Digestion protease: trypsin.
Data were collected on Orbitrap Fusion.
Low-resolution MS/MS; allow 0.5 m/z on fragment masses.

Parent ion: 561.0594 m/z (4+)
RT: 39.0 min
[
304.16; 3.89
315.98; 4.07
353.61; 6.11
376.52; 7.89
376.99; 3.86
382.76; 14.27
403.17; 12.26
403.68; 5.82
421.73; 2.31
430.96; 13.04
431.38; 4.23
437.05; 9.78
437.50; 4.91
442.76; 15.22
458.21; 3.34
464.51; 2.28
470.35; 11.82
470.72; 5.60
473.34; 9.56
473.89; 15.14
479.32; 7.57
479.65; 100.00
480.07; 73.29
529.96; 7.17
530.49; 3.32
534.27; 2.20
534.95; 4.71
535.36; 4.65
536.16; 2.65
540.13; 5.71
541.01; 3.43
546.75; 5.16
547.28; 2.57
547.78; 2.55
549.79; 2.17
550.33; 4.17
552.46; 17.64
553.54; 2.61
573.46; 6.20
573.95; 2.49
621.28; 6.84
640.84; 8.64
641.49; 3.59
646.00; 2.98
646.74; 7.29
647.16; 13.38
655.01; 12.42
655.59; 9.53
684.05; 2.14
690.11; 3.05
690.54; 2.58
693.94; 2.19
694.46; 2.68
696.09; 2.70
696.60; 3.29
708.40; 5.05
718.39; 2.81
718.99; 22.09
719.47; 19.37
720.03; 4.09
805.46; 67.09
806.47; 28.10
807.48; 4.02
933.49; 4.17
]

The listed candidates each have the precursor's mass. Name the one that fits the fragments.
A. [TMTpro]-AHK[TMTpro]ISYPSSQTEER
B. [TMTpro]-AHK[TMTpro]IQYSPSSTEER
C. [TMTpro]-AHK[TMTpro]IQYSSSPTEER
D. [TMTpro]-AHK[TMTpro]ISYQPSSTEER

D; [TMTpro]-AHK[TMTpro]ISYQPSSTEER. Ion matches (b and y): 14 for A, 17 for B, 15 for C and 21 for D.

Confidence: 99%
Explained peaks: y2 304.16, y4 534.27, y5 621.28, y6 708.40, y7 805.46, y7++ 403.17, b3++ 473.34, b6++ 655.01, b7++ 718.99, b7+++ 479.65, y7 iso1 806.47